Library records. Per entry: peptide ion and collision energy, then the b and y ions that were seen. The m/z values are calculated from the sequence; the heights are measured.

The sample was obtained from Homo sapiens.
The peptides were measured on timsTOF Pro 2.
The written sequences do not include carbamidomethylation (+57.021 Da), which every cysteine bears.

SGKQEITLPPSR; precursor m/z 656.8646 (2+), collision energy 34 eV
[273.16,324] "b3"
[359.20,232] "y3"
[401.21,108] "b4"
[456.26,999] "y4"
[530.26,302] "b5"
[569.34,535] "y5"
[643.34,297] "b6"
[670.39,610] "y6"
[744.39,151] "b7"
[783.47,313] "y7"
[857.47,167] "b8"
[912.51,178] "y8"
[1040.57,491] "y9"
[1168.67,54] "y10"

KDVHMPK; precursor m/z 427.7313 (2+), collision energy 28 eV
[244.13,584] "b2"
[244.17,845] "y2"
[343.20,200] "b3"
[375.21,423] "y3"
[480.26,999] "b4"
[512.26,484] "y4"
[611.30,384] "b5"
[611.33,599] "y5"
[708.35,207] "b6"
[726.36,377] "y6"

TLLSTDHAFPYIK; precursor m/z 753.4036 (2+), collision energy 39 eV
[520.31,820] "y4"
[667.38,571] "y5"
[738.42,196] "y6"
[768.39,446] "b7"
[839.43,178] "b8"
[986.49,660] "b9"
[990.50,999] "y8"
[1083.55,839] "b10"
[1091.55,642] "y9"
[1178.58,910] "y10"
[1246.61,428] "b11"
[1291.67,678] "y11"

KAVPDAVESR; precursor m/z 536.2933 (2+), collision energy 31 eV
[200.14,180] "b2"
[262.15,139] "y2"
[299.21,395] "b3"
[391.19,335] "y3"
[490.26,29] "y4"
[511.29,29] "b5"
[561.30,238] "y5"
[676.33,209] "y6"
[681.39,65] "b7"
[773.38,999] "y7"
[810.44,194] "b8"
[872.45,60] "y8"
[943.48,204] "y9"

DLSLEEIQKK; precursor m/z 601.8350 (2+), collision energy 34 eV
[229.12,187] "b2"
[275.21,460] "y2"
[316.15,726] "b3"
[403.27,395] "y3"
[516.35,589] "y4"
[558.28,72] "b5"
[645.39,704] "y5"
[687.32,668] "b6"
[774.44,999] "y6"
[887.52,546] "y7"
[974.55,144] "y8"
[1087.64,72] "y9"

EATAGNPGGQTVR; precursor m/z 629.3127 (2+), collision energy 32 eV
[302.13,102] "b3"
[373.17,67] "b4"
[375.24,76] "y3"
[430.19,15] "b5"
[503.29,16] "y4"
[544.24,78] "b6"
[560.32,85] "y5"
[617.34,154] "y6"
[641.29,33] "b7"
[698.31,75] "b8"
[714.39,999] "y7"
[828.43,117] "y8"
[885.45,230] "y9"
[956.49,176] "y10"
[1057.54,57] "y11"
[1128.58,78] "y12"

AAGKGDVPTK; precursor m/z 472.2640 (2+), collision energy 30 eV
[328.20,468] "b4"
[345.21,489] "y3"
[444.28,415] "y4"
[500.25,999] "b6"
[559.31,500] "y5"
[599.31,452] "b7"
[616.33,657] "y6"
[744.43,74] "y7"
[801.45,294] "y8"
[872.48,142] "y9"

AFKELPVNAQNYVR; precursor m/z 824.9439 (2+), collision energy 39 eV
[347.21,92] "b3"
[437.25,92] "y3"
[476.25,305] "b4"
[551.29,113] "y4"
[589.33,707] "b5"
[679.35,113] "y5"
[686.39,60] "b6"
[750.39,158] "y6"
[785.46,63] "b7"
[864.43,82] "y7"
[899.50,26] "b8"
[963.50,53] "y8"
[970.54,163] "b9"
[1060.55,999] "y9"
[1098.59,116] "b10"
[1173.64,55] "y10"
[1212.64,92] "b11"
[1302.68,195] "y11"
[1474.77,63] "b13"

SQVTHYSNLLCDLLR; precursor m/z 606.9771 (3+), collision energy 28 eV
[395.22,460] "y6++"
[401.29,320] "y3"
[459.21,211] "b8++"
[516.31,367] "y4"
[553.27,546] "b5"
[572.29,382] "b10++"
[676.34,999] "y5"
[702.36,203] "y11++"
[716.34,492] "b6"
[752.88,86] "y12++"
[789.43,663] "y6"
[802.42,78] "y13++"
[902.51,78] "y7"
[917.41,203] "b8"
[1016.56,219] "y8"
[1030.50,453] "b9"
[1143.58,187] "b10"
[1266.65,94] "y10"